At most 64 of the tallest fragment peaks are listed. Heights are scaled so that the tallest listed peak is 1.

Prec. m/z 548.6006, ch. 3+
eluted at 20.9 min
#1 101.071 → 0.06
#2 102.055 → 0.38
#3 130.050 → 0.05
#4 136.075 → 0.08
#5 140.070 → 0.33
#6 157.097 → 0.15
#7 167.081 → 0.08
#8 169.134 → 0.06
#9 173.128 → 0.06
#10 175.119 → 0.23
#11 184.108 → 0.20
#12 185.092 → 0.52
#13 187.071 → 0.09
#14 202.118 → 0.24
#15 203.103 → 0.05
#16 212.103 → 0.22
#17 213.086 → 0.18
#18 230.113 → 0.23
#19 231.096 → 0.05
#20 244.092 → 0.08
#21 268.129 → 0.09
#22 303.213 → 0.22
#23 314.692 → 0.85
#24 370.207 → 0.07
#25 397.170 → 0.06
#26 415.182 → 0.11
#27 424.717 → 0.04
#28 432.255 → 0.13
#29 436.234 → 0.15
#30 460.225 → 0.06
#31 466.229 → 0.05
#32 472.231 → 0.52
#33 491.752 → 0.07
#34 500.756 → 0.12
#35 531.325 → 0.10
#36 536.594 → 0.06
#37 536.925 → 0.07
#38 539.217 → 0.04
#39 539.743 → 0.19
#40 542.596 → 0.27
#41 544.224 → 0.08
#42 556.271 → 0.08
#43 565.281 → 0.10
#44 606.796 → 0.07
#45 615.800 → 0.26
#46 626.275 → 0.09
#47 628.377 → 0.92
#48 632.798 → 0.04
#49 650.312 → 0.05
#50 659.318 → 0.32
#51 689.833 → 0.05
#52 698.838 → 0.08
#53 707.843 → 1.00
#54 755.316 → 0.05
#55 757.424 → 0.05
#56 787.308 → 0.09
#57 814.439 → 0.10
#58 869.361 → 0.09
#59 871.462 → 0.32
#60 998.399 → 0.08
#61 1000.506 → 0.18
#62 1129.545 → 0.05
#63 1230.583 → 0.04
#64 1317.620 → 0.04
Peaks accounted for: 175.119 (y1) | 303.213 (y2) | 432.255 (y3) | 531.325 (y4) | 628.377 (y5) | 314.692 (y5^2+) | 757.424 (y6) | 814.439 (y7) | 871.462 (y8) | 436.234 (y8^2+) | 1000.506 (y9) | 500.756 (y9^2+) | 1129.545 (y10) | 565.281 (y10^2+) | 1230.583 (y11) | 615.800 (y11^2+) | 1317.620 (y12) | 659.318 (y12^2+) | 707.843 (y13^2+) | 472.231 (y13^3+) | 230.113 (b2) | 370.207 (y6-H2O^2+) | 491.752 (y9-H2O^2+) | 556.271 (y10-H2O^2+) | 606.796 (y11-H2O^2+) | 650.312 (y12-H2O^2+) | 698.838 (y13-H2O^2+) | 212.103 (b2-H2O) | 213.086 (b2-NH3) | 397.170 (b4-NH3) | 626.275 (b6-H2O) | 755.316 (b7-H2O) | 869.361 (b9-H2O) | 998.399 (b10-H2O) | 101.071 (a1) | 202.118 (a2) | 542.596 (precursor-H2O^3+) | 157.097 (internal-PS-CO) | 167.081 (internal-PS-H2O) | 185.092 (internal-PS) | 187.071 (internal-EG) | 203.103 (internal-TE-CO) | 231.096 (internal-TE) | 244.092 (internal-EGG) | 415.182 (internal-PSTE) | 544.224 (internal-PSTEE) | 102.055 (imm. E)
Leading candidate: QTPSTEEGGEPVEKR (confidence 0.99)
Modified residues: none; Calculated monoisotopic mass: 1642.7798 Da; Intensity explained: 86%; Backbone bonds with an ion: 13 of 14; Organism: Marchantia polymorpha; Measured neutral mass: 1642.780 Da

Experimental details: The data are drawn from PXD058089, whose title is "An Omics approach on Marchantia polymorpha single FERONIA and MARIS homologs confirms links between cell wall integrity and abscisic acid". The sample was taken from Marchantia polymorpha. Protease for the digest: trypsin. How were the spectra acquired? On Q Exactive Plus, using HCD.